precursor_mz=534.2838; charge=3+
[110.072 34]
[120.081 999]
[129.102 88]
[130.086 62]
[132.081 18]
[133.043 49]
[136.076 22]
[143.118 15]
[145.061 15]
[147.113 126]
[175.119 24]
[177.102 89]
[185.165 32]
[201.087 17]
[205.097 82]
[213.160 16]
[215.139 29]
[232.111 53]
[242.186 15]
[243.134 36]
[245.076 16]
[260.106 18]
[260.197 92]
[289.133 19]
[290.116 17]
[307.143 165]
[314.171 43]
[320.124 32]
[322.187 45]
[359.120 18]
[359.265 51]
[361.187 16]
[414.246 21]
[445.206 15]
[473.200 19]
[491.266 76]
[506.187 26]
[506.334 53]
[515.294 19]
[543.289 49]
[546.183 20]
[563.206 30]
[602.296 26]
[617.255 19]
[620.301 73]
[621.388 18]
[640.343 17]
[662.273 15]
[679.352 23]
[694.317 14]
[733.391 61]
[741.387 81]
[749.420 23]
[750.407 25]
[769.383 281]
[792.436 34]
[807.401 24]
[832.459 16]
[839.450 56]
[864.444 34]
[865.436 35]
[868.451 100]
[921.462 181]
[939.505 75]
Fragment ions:
mz,ion
129.102,y1-H2O
130.086,y1-NH3
133.043,imm. C(cam)
145.061,b2
147.113,y1
289.133,y2-H2O
290.116,y2-NH3
307.143,y2
314.171,internal LEA
414.246,b4
491.266,y4
515.294,a5
543.289,b5
602.296,y5-H2O
640.343,b6
733.391,y6
741.387,a7
769.383,b7
832.459,y7
868.451,b8
Sequences that fit:
#1 SGLREPEVLEALC(cam)K, very high, 99%
Mods: carbamidomethylation on C13
Calculated mass: 1599.8290 Da
Precursor error: +0.3 ppm
Intensity explained: 34%
Bonds covered: 9 of 13
Protein match: LOW QUALITY PROTEIN: CLIP-associating protein (LOC118280082, A0A9R0F4G4)
Position in protein: 1237-1250
Protein's organism: Spodoptera frugiperda
Measured neutral mass: 1599.830 Da

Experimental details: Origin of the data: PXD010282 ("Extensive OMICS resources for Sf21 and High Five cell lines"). Species in the dataset: Spodoptera frugiperda and Trichoplusia ni. The sample: strain: Sf21; material: cells; extract: tryptic peptides, high pH reversed-phase prefractionated; method: MaxQuant Andromeda peak list, HCD FTMS. The sample was digested using trypsin. Processing: isotope clusters collapsed and converted to charge 1; other peaks left as measured.